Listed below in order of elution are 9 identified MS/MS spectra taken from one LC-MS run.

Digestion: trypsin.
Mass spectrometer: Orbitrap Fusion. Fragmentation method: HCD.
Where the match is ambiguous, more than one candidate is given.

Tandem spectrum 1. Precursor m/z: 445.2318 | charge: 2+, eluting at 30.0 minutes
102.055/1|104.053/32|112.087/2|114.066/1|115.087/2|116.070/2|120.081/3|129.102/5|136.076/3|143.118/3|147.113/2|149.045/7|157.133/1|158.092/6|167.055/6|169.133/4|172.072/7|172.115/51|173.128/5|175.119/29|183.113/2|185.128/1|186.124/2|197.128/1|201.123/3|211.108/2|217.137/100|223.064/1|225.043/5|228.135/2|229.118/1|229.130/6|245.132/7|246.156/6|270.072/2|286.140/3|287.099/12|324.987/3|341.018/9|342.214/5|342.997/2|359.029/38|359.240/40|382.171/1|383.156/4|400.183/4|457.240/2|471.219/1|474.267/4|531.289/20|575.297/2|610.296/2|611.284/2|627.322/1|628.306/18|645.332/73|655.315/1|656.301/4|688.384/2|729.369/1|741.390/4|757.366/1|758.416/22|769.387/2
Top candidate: MLNGDLAR
Match confidence: very strong, 99%
Molecular formula: C36H64N12O12S; Calculated monoisotopic mass: 888.4487 Da; Share of listed intensity explained: 69%; Measured neutral mass: 888.449 Da
Peak identities:
102.055/1 unknown|104.053/32 imm. M|112.087/2 imm. R-NH3|114.066/1 unknown|115.087/2 unknown|116.070/2 unknown|120.081/3 unknown|129.102/5 unknown|136.076/3 unknown|143.118/3 unknown|147.113/2 unknown|149.045/7 unknown|157.133/1 LA-CO internal|158.092/6 y1-NH3+|167.055/6 unknown|169.133/4 unknown|172.072/7 NG internal|172.115/51 unknown|173.128/5 unknown|175.119/29 y1+|183.113/2 unknown|185.128/1 LA internal|186.124/2 unknown|197.128/1 unknown|201.123/3 DL-CO internal|211.108/2 unknown|217.137/100 a2+|223.064/1 unknown|225.043/5 unknown|228.135/2 LN internal|229.118/1 DL internal|229.130/6 y2-NH3+|245.132/7 b2+|246.156/6 y2+|270.072/2 unknown|286.140/3 GDL internal|287.099/12 NGD internal|324.987/3 unknown|341.018/9 unknown|342.214/5 y3-NH3+|342.997/2 unknown|359.029/38 unknown|359.240/40 y3+|382.171/1 unknown|383.156/4 unknown|400.183/4 LNGD internal|457.240/2 y4-NH3+|471.219/1 unknown|474.267/4 y4+|531.289/20 y5+|575.297/2 unknown|610.296/2 unknown|611.284/2 unknown|627.322/1 y6-H2O+|628.306/18 y6-NH3+|645.332/73 y6+|655.315/1 unknown|656.301/4 unknown|688.384/2 unknown|729.369/1 unknown|741.390/4 y7-NH3+|757.366/1 unknown|758.416/22 y7+|769.387/2 unknown

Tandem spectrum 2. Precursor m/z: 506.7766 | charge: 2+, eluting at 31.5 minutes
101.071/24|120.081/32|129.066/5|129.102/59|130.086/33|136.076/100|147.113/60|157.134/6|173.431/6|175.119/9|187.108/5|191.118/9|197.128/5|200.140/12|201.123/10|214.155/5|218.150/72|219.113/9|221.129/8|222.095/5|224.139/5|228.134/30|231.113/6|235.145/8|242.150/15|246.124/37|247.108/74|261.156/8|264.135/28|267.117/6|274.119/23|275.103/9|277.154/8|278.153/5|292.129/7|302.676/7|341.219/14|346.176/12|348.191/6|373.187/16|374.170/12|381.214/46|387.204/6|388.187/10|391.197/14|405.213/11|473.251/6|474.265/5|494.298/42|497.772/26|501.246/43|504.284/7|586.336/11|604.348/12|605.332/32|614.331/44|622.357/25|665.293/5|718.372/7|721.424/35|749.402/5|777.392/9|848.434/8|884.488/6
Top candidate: QYVQLYAK
Match confidence: very strong, 99%
Molecular formula: C48H73N11O13; Calculated monoisotopic mass: 1011.5389 Da; Share of listed intensity explained: 73%; Measured neutral mass: 1011.539 Da
Peak identities:
101.071/24 a1+|120.081/32 unknown|129.066/5 unknown|129.102/59 y1-H2O+|130.086/33 y1-NH3+|136.076/100 imm. Y|147.113/60 y1+|157.134/6 unknown|173.431/6 unknown|175.119/9 unknown|187.108/5 unknown|191.118/9 unknown|197.128/5 unknown|200.140/12 y2-H2O+|201.123/10 y2-NH3+|214.155/5 QL-CO internal|218.150/72 y2+|219.113/9 unknown|221.129/8 unknown|222.095/5 unknown|224.139/5 unknown|228.134/30 VQ internal|231.113/6 unknown|235.145/8 unknown|242.150/15 QL internal|246.124/37 unknown|247.108/74 unknown|261.156/8 unknown|264.135/28 a2+|267.117/6 unknown|274.119/23 b2-H2O+|275.103/9 b2-NH3+|277.154/8 LY internal|278.153/5 unknown|292.129/7 b2+|302.676/7 unknown|341.219/14 VQL internal|346.176/12 unknown|348.191/6 LYA internal|373.187/16 b3-H2O+|374.170/12 b3-NH3+|381.214/46 y3+|387.204/6 unknown|388.187/10 unknown|391.197/14 b3+|405.213/11 QLY internal|473.251/6 unknown|474.265/5 unknown|494.298/42 y4+|497.772/26 precursor-H2O++|501.246/43 b4-H2O+|504.284/7 YVQL internal|586.336/11 unknown|604.348/12 unknown|605.332/32 y5-NH3+|614.331/44 b5-H2O+|622.357/25 y5+|665.293/5 unknown|718.372/7 unknown|721.424/35 y6+|749.402/5 unknown|777.392/9 b6-H2O+|848.434/8 b7-H2O+|884.488/6 y7+

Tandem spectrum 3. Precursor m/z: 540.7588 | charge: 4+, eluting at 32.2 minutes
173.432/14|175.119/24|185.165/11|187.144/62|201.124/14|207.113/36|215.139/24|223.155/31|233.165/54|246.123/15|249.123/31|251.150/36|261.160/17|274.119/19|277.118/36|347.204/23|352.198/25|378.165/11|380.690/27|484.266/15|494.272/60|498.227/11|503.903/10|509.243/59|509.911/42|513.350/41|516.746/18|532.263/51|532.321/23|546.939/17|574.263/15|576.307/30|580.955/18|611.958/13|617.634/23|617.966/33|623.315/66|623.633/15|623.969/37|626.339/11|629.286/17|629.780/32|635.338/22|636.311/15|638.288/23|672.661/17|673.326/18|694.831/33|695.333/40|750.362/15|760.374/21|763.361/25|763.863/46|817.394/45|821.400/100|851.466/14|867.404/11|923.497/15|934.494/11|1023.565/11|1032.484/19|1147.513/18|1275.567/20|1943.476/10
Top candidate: GSFETIHIQDSQGHEFATR
Match confidence: very strong, 99%
Molecular formula: C93H138N28O32; Calculated monoisotopic mass: 2159.0032 Da; Share of listed intensity explained: 40%; Measured neutral mass: 2159.006 Da
Peak identities:
173.432/14 unknown|175.119/24 y1+|185.165/11 unknown|187.144/62 unknown|201.124/14 unknown|207.113/36 unknown|215.139/24 unknown|223.155/31 unknown|233.165/54 unknown|246.123/15 unknown|249.123/31 unknown|251.150/36 unknown|261.160/17 unknown|274.119/19 b3-H2O+|277.118/36 unknown|347.204/23 y3+|352.198/25 TIH internal|378.165/11 FET internal|380.690/27 y6++|484.266/15 unknown|494.272/60 y4+|498.227/11 unknown|503.903/10 unknown|509.243/59 y13+++|509.911/42 unknown|513.350/41 unknown|516.746/18 y9++|532.263/51 unknown|532.321/23 unknown|546.939/17 y14+++|574.263/15 y10++|576.307/30 unknown|580.955/18 unknown|611.958/13 unknown|617.634/23 unknown|617.966/33 unknown|623.315/66 y5+|623.633/15 y16+++|623.969/37 unknown|626.339/11 unknown|629.286/17 y11-H2O++|629.780/32 y11-NH3++|635.338/22 unknown|636.311/15 unknown|638.288/23 y11++|672.661/17 y17+++|673.326/18 unknown|694.831/33 y12++|695.333/40 y12++ iso1|750.362/15 unknown|760.374/21 y6+|763.361/25 y13++|763.863/46 unknown|817.394/45 y7+|821.400/100 unknown|851.466/14 unknown|867.404/11 unknown|923.497/15 unknown|934.494/11 unknown|1023.565/11 unknown|1032.484/19 y9+|1147.513/18 y10+|1275.567/20 y11+|1943.476/10 unknown

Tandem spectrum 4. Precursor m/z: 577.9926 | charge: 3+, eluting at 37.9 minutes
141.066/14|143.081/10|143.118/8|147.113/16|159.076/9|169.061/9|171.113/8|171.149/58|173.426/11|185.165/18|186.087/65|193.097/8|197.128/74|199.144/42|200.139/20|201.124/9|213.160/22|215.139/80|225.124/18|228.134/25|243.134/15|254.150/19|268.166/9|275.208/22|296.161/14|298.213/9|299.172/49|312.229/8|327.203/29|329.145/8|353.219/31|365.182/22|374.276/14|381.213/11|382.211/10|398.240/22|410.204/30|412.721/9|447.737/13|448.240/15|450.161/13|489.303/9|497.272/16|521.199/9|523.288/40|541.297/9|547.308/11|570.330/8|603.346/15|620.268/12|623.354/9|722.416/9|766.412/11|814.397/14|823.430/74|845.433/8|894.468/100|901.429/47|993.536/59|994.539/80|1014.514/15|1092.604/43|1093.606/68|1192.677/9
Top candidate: ELANLVVVAGYNDVKK
Match confidence: very strong, 99%
Molecular formula: C78H130N20O24; Calculated monoisotopic mass: 1730.9567 Da; Share of listed intensity explained: 49%; Measured neutral mass: 1730.956 Da
Peak identities:
141.066/14 unknown|143.081/10 unknown|143.118/8 unknown|147.113/16 y1+|159.076/9 unknown|169.061/9 unknown|171.113/8 unknown|171.149/58 unknown|173.426/11 unknown|185.165/18 unknown|186.087/65 unknown|193.097/8 unknown|197.128/74 unknown|199.144/42 unknown|200.139/20 unknown|201.124/9 unknown|213.160/22 unknown|215.139/80 a2+|225.124/18 b2-H2O+|228.134/25 VAG internal|243.134/15 b2+|254.150/19 unknown|268.166/9 unknown|275.208/22 y2+|296.161/14 b3-H2O+|298.213/9 VVV internal|299.172/49 LAN internal|312.229/8 LVV internal|327.203/29 NLV internal|329.145/8 NDV internal|353.219/31 unknown|365.182/22 unknown|374.276/14 y3+|381.213/11 unknown|382.211/10 unknown|398.240/22 ANLV internal|410.204/30 b4-H2O+|412.721/9 unknown|447.737/13 y8++|448.240/15 unknown|450.161/13 GYND internal|489.303/9 y4+|497.272/16 y9++|521.199/9 unknown|523.288/40 b5-H2O+|541.297/9 b5+|547.308/11 unknown|570.330/8 unknown|603.346/15 y5+|620.268/12 unknown|623.354/9 unknown|722.416/9 unknown|766.412/11 y6+|814.397/14 unknown|823.430/74 y7+|845.433/8 unknown|894.468/100 y8+|901.429/47 unknown|993.536/59 y9+|994.539/80 unknown|1014.514/15 unknown|1092.604/43 y10+|1093.606/68 unknown|1192.677/9 unknown

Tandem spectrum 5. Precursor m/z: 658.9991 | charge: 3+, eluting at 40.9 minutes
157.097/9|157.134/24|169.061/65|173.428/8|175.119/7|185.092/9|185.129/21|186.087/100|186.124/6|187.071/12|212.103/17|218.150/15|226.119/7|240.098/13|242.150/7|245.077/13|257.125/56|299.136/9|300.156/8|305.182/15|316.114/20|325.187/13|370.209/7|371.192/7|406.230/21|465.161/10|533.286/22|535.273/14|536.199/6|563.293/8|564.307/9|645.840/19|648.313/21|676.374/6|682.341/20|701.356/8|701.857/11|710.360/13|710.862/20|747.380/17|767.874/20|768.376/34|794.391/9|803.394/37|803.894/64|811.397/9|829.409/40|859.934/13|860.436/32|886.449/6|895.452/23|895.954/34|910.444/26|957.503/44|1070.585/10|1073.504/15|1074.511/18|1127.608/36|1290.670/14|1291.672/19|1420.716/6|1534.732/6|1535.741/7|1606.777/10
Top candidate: GQALADEYGIKFFETSAK
Match confidence: very strong, 99%
Molecular formula: C90H135N21O29; Calculated monoisotopic mass: 1973.9735 Da; Share of listed intensity explained: 77%; Measured neutral mass: 1973.975 Da
Peak identities:
157.097/9 unknown|157.134/24 AL-CO internal|169.061/65 b2-NH3+|173.428/8 unknown|175.119/7 unknown|185.092/9 unknown|185.129/21 AL internal|186.087/100 b2+|186.124/6 unknown|187.071/12 AD internal|212.103/17 unknown|218.150/15 y2+|226.119/7 unknown|240.098/13 b3-NH3+|242.150/7 unknown|245.077/13 DE internal|257.125/56 b3+|299.136/9 unknown|300.156/8 LAD internal|305.182/15 y3+|316.114/20 ADE internal|325.187/13 unknown|370.209/7 b4+|371.192/7 ALAD internal|406.230/21 y4+|465.161/10 DEYG internal|533.286/22 unknown|535.273/14 y5+|536.199/6 unknown|563.293/8 unknown|564.307/9 y10++|645.840/19 y11++|648.313/21 unknown|676.374/6 unknown|682.341/20 y6+|701.356/8 y12-H2O++|701.857/11 y12-H2O++ iso1|710.360/13 y12++|710.862/20 y12++ iso1|747.380/17 unknown|767.874/20 y13++|768.376/34 y13++ iso1|794.391/9 y14-H2O++|803.394/37 y14++|803.894/64 y14++ iso1|811.397/9 y7-H2O+|829.409/40 y7+|859.934/13 y15++|860.436/32 unknown|886.449/6 y16-H2O++|895.452/23 y16++|895.954/34 y16++ iso1|910.444/26 unknown|957.503/44 y8+|1070.585/10 y9+|1073.504/15 unknown|1074.511/18 unknown|1127.608/36 y10+|1290.670/14 y11+|1291.672/19 y11+ iso1|1420.716/6 unknown|1534.732/6 y13+|1535.741/7 y13+ iso1|1606.777/10 unknown

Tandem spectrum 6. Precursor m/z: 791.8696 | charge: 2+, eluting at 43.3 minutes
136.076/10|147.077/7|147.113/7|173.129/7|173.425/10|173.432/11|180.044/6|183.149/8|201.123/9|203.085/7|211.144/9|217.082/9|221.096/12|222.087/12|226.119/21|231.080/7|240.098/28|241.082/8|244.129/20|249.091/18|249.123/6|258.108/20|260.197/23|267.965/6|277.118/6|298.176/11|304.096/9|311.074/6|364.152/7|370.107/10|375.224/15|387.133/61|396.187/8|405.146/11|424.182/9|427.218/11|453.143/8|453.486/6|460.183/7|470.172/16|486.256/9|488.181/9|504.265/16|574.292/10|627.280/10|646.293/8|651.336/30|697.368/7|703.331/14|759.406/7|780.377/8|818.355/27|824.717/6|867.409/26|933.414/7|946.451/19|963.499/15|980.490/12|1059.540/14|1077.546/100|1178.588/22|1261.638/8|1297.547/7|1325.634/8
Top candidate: EQM[Oxidation]TPLSEFEDKL
Match confidence: very strong, 99%
Molecular formula: C68H107N15O26S; Calculated monoisotopic mass: 1581.7232 Da; Share of listed intensity explained: 66%; Measured neutral mass: 1581.725 Da
Peak identities:
136.076/10 unknown|147.077/7 unknown|147.113/7 unknown|173.129/7 LS-CO internal|173.425/10 unknown|173.432/11 unknown|180.044/6 unknown|183.149/8 PL-CO internal|201.123/9 LS internal|203.085/7 unknown|211.144/9 PL internal|217.082/9 SE internal|221.096/12 M[Oxidation]T-CO internal|222.087/12 unknown|226.119/21 unknown|231.080/7 M[Oxidation]T-H2O internal|240.098/28 b2-H2O+|241.082/8 b2-NH3+|244.129/20 DK internal|249.091/18 M[Oxidation]T internal|249.123/6 EF-CO internal|258.108/20 b2+|260.197/23 y2+|267.965/6 unknown|277.118/6 EF internal|298.176/11 PLS internal|304.096/9 unknown|311.074/6 unknown|364.152/7 SEF internal|370.107/10 unknown|375.224/15 y3+|387.133/61 b3-H2O+|396.187/8 unknown|405.146/11 b3+|424.182/9 unknown|427.218/11 PLSE internal|453.143/8 unknown|453.486/6 unknown|460.183/7 unknown|470.172/16 unknown|486.256/9 y4-H2O+|488.181/9 b4-H2O+|504.265/16 y4+|574.292/10 unknown|627.280/10 unknown|646.293/8 unknown|651.336/30 y5+|697.368/7 unknown|703.331/14 PLSEFE internal|759.406/7 unknown|780.377/8 y6+|818.355/27 unknown|824.717/6 unknown|867.409/26 y7+|933.414/7 unknown|946.451/19 unknown|963.499/15 unknown|980.490/12 y8+|1059.540/14 y9-H2O+|1077.546/100 y9+|1178.588/22 y10+|1261.638/8 y11-CH4SO+|1297.547/7 unknown|1325.634/8 y11+

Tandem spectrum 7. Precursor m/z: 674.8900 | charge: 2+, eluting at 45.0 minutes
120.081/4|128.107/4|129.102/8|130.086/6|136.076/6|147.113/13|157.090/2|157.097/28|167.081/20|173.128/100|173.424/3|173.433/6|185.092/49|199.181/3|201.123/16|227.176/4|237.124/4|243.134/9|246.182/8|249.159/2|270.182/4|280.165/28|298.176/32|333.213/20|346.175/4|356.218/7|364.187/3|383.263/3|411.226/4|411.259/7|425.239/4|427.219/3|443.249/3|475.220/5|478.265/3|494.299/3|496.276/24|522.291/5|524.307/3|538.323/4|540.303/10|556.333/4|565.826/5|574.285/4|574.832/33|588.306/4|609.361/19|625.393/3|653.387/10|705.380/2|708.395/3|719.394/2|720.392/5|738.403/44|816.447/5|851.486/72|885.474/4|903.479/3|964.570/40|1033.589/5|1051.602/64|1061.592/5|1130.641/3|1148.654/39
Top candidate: SIPSIIELYSVK
Match confidence: very strong, 99%
Molecular formula: C63H105N13O19; Calculated monoisotopic mass: 1347.7650 Da; Share of listed intensity explained: 89%; Measured neutral mass: 1347.765 Da
Peak identities:
120.081/4 unknown|128.107/4 unknown|129.102/8 y1-H2O+|130.086/6 y1-NH3+|136.076/6 imm. Y|147.113/13 y1+|157.090/2 unknown|157.097/28 PS-CO internal|167.081/20 PS-H2O internal|173.128/100 a2+|173.424/3 unknown|173.433/6 unknown|185.092/49 PS internal|199.181/3 II-CO internal|201.123/16 b2+|227.176/4 II internal|237.124/4 unknown|243.134/9 IE internal|246.182/8 y2+|249.159/2 unknown|270.182/4 a3+|280.165/28 b3-H2O+|298.176/32 b3+|333.213/20 y3+|346.175/4 LYS-H2O internal|356.218/7 IIE internal|364.187/3 LYS internal|383.263/3 unknown|411.226/4 unknown|411.259/7 IPSI internal|425.239/4 unknown|427.219/3 unknown|443.249/3 SIIE internal|475.220/5 unknown|478.265/3 y4-H2O+|494.299/3 unknown|496.276/24 y4+|522.291/5 unknown|524.307/3 unknown|538.323/4 unknown|540.303/10 PSIIE internal|556.333/4 unknown|565.826/5 y10-H2O++|574.285/4 unknown|574.832/33 y10++|588.306/4 unknown|609.361/19 y5+|625.393/3 unknown|653.387/10 PSIIEL internal|705.380/2 unknown|708.395/3 unknown|719.394/2 unknown|720.392/5 y6-H2O+|738.403/44 y6+|816.447/5 unknown|851.486/72 y7+|885.474/4 unknown|903.479/3 unknown|964.570/40 y8+|1033.589/5 y9-H2O+|1051.602/64 y9+|1061.592/5 unknown|1130.641/3 y10-H2O+|1148.654/39 y10+

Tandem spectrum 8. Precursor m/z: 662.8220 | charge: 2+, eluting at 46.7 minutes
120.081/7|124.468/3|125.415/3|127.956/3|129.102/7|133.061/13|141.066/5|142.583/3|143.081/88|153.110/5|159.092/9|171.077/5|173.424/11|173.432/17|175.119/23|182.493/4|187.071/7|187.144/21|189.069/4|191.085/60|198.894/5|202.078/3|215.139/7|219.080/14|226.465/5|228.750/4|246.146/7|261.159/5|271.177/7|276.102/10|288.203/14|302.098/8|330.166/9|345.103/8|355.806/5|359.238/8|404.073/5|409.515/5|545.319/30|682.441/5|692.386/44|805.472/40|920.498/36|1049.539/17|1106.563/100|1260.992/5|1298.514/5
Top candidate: SMGEDLFWAIR
Match confidence: very strong, 98%
Molecular formula: C60H89N15O17S; Calculated monoisotopic mass: 1323.6282 Da; Share of listed intensity explained: 62%; Measured neutral mass: 1323.629 Da
Peak identities:
120.081/7 imm. F|124.468/3 unknown|125.415/3 unknown|127.956/3 unknown|129.102/7 unknown|133.061/13 unknown|141.066/5 unknown|142.583/3 unknown|143.081/88 unknown|153.110/5 unknown|159.092/9 imm. W|171.077/5 unknown|173.424/11 unknown|173.432/17 unknown|175.119/23 y1+|182.493/4 unknown|187.071/7 GE internal|187.144/21 unknown|189.069/4 MG internal|191.085/60 a2+|198.894/5 unknown|202.078/3 unknown|215.139/7 unknown|219.080/14 b2+|226.465/5 unknown|228.750/4 unknown|246.146/7 unknown|261.159/5 LF internal|271.177/7 y2-NH3+|276.102/10 b3+|288.203/14 y2+|302.098/8 GED internal|330.166/9 unknown|345.103/8 unknown|355.806/5 unknown|359.238/8 y3+|404.073/5 unknown|409.515/5 unknown|545.319/30 y4+|682.441/5 unknown|692.386/44 y5+|805.472/40 y6+|920.498/36 y7+|1049.539/17 y8+|1106.563/100 y9+|1260.992/5 unknown|1298.514/5 unknown

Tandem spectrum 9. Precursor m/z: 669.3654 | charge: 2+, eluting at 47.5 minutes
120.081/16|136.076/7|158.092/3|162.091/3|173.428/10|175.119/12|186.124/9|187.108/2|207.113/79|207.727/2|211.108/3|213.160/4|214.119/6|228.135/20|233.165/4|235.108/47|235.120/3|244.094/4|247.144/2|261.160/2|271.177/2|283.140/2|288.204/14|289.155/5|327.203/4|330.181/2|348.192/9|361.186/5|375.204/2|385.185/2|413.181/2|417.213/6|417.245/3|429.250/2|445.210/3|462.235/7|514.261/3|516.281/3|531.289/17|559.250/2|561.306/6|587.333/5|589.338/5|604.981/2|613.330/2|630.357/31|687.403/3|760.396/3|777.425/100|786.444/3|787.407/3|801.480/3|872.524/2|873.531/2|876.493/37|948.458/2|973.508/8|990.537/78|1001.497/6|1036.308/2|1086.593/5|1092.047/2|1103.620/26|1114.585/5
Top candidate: SFINVFVNELR
Match confidence: very strong, 99%
Molecular formula: C62H96N16O17; Calculated monoisotopic mass: 1336.7139 Da; Share of listed intensity explained: 84%; Measured neutral mass: 1336.716 Da
Peak identities:
120.081/16 imm. F|136.076/7 unknown|158.092/3 y1-NH3+|162.091/3 unknown|173.428/10 unknown|175.119/12 y1+|186.124/9 NV-CO internal|187.108/2 unknown|207.113/79 a2+|207.727/2 unknown|211.108/3 unknown|213.160/4 unknown|214.119/6 NV internal|228.135/20 IN internal|233.165/4 FI-CO internal|235.108/47 b2+|235.120/3 unknown|244.094/4 NE internal|247.144/2 VF internal|261.160/2 FI internal|271.177/2 y2-NH3+|283.140/2 unknown|288.204/14 y2+|289.155/5 unknown|327.203/4 INV internal|330.181/2 b3-H2O+|348.192/9 b3+|361.186/5 NVF internal|375.204/2 FIN internal|385.185/2 unknown|413.181/2 unknown|417.213/6 unknown|417.245/3 y3+|429.250/2 unknown|445.210/3 b4-NH3+|462.235/7 b4+|514.261/3 y4-NH3+|516.281/3 unknown|531.289/17 y4+|559.250/2 unknown|561.306/6 b5+|587.333/5 unknown|589.338/5 unknown|604.981/2 unknown|613.330/2 y5-NH3+|630.357/31 y5+|687.403/3 unknown|760.396/3 y6-NH3+|777.425/100 y6+|786.444/3 unknown|787.407/3 unknown|801.480/3 unknown|872.524/2 unknown|873.531/2 unknown|876.493/37 y7+|948.458/2 unknown|973.508/8 y8-NH3+|990.537/78 y8+|1001.497/6 unknown|1036.308/2 unknown|1086.593/5 y9-NH3+|1092.047/2 unknown|1103.620/26 y9+|1114.585/5 unknown